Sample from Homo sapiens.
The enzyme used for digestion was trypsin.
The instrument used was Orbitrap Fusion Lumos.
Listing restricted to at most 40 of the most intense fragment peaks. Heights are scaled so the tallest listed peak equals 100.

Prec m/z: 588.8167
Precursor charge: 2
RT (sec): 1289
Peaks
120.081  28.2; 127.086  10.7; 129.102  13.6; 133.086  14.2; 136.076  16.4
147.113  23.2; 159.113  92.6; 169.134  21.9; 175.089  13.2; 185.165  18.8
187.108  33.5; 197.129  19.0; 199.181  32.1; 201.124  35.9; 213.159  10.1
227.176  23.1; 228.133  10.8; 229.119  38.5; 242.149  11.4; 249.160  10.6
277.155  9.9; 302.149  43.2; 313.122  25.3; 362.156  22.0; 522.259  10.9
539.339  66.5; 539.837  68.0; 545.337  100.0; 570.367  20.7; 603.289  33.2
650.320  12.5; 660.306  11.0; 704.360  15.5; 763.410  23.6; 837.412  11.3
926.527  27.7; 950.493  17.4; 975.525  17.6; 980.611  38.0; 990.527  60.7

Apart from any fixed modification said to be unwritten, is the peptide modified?
Yep: oxidation on M10.

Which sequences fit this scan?
SVGGLLQEVM(ox)K (prob. 99%)

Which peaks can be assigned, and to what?
129.102  y1-H2O
147.113  y1
159.113  a2
187.108  b2
228.133  int GGL
522.259  y4
650.320  y5
763.410  y6
926.527  y9-CH4SO
990.527  y9

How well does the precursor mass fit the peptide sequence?
Theoretical m/z 588.8183; mass error -2.7 ppm.